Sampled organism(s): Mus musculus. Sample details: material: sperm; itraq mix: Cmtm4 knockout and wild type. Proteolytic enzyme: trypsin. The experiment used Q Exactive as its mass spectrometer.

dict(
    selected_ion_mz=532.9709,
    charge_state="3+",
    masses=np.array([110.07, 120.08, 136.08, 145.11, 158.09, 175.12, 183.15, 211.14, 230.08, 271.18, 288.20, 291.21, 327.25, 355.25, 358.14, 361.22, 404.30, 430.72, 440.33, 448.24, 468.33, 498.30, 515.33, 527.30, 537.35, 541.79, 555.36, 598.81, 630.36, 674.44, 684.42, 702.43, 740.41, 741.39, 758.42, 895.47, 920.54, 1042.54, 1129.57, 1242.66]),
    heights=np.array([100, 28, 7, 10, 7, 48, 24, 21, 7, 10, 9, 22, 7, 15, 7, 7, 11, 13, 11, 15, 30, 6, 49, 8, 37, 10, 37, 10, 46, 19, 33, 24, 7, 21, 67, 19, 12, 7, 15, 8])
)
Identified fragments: [(175.12, "y1"), (288.20, "y2"), (515.33, "y4"), (630.36, "y5"), (758.42, "y6"), (895.47, "y7"), (448.24, "y7++"), (1042.54, "y8"), (1129.57, "y9"), (1242.66, "y10"), (355.25, "b2"), (468.33, "b3"), (555.36, "b4"), (702.43, "b5"), (541.79, "b8++"), (598.81, "b9++"), (158.09, "y1-NH3"), (271.18, "y2-NH3"), (498.30, "y4-NH3"), (740.41, "y6-H2O"), (741.39, "y6-NH3"), (537.35, "b4-H2O"), (684.42, "b5-H2O"), (327.25, "a2"), (440.33, "a3"), (674.44, "a5"), (527.30, "parent-NH3+++"), (230.08, "int DN"), (358.14, "int QDN"), (110.07, "Imm-H"), (120.08, "Imm-F"), (145.11, "tag ion")]
Possible peptides:
- [iTRAQ4plex]-PLLSFHQDNILR	very high, 99%
Matched intensity: 86%
Protein: Calicin (Ccin, Q8CDE2)
Taxon: Mus musculus
Precursor neutral mass: 1595.891 Da
Order not fixed by the main ion series: P1-L2